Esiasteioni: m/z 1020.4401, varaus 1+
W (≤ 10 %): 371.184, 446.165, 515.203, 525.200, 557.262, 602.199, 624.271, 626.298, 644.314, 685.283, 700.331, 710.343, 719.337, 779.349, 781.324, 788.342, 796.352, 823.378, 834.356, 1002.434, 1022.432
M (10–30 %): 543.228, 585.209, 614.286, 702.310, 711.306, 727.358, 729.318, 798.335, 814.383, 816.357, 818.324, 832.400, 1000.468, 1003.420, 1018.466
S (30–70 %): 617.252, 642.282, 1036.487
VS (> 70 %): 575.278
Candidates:
  WDGSPVSSW - almost certain
Molecular formula: C47H61N11O15
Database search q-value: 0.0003
Organism: Homo sapiens
Order not fixed by the main ion series: G3-S4
Assignments: 575.278: y5, 719.337: y7, 834.356: y8, 446.165: b4, 543.228: b5, 642.282: b6, 729.318: b7, 816.357: b8, 557.262: y5-H2O, 644.314: y6-H2O, 525.200: b5-H2O, 624.271: b6-H2O, 711.306: b7-H2O, 798.335: b8-H2O, 614.286: a6, 1002.434: precursor-H2O, 1003.420: precursor-NH3

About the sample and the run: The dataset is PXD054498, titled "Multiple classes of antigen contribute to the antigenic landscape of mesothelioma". Taxonomy: Homo sapiens. Pleural effusion cells lysed; HLA class I complexes immunoprecipitated with W6/32 on Protein A resin, eluted with 10% acetic acid, filtered through a 5 kDa cutoff; Evosep One Whisper 20 SPD, timsTOF Pro 2 DDA with iRT peptides. Protease digestion: not performed. The mass spectrometer was Bruker Daltonics timsTOF series.